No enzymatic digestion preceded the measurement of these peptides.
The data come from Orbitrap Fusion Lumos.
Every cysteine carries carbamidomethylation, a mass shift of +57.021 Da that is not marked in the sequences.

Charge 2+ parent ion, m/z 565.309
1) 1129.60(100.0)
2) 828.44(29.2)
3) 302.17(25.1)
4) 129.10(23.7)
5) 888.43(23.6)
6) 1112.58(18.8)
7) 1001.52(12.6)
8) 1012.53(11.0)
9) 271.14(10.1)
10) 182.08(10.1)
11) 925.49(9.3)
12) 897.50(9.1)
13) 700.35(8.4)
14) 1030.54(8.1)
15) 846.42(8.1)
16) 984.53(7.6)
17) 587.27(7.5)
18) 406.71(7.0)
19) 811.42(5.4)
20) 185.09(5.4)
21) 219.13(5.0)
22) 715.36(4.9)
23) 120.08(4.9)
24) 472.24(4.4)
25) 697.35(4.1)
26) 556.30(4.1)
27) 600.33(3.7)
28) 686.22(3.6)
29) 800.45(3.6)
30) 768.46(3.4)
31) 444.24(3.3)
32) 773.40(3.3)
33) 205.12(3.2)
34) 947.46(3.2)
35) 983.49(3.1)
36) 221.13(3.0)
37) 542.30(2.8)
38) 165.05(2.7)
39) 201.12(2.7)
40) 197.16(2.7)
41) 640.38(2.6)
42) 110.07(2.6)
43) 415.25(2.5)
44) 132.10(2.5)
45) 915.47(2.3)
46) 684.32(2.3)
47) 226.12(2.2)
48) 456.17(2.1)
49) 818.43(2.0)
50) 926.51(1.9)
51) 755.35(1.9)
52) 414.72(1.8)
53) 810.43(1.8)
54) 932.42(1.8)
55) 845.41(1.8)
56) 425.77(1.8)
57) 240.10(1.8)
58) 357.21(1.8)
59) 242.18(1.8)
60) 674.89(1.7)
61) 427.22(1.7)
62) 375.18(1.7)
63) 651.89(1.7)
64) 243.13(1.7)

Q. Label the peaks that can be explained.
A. y2 (205.12), y3 (302.17), y4 (415.25), y7 (773.40), y8 (888.43), y9 (1001.52), b2 (242.18), b3 (357.21), b4 (472.24), b5 (600.33), b6 (715.36), b7 (828.44), b7(2+) (414.72), b8 (925.49), b9 (1012.53), y9-18 (983.49), b6-18 (697.35), b7-18 (810.43), b7-17 (811.42), a4 (444.24), a7 (800.45), a8 (897.50), a9 (984.53), parent-18(2+) (556.30), parent (1129.60)

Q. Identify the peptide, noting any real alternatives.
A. KLDDKDLPSV
Estimated confidence: 0.99

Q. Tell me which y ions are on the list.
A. y2, y3, y4, y7, y8 and y9.

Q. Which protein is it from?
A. Mediator of RNA polymerase II transcription subunit 15 (MED15, Q96RN5, Homo sapiens), residues 709 to 718.

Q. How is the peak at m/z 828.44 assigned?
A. mz=828.44; ion=b7; description=the first 7 residues (KLDDKDL), charge 1+

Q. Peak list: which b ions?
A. b2, b3, b4, b5, b6, b7, b8 and b9.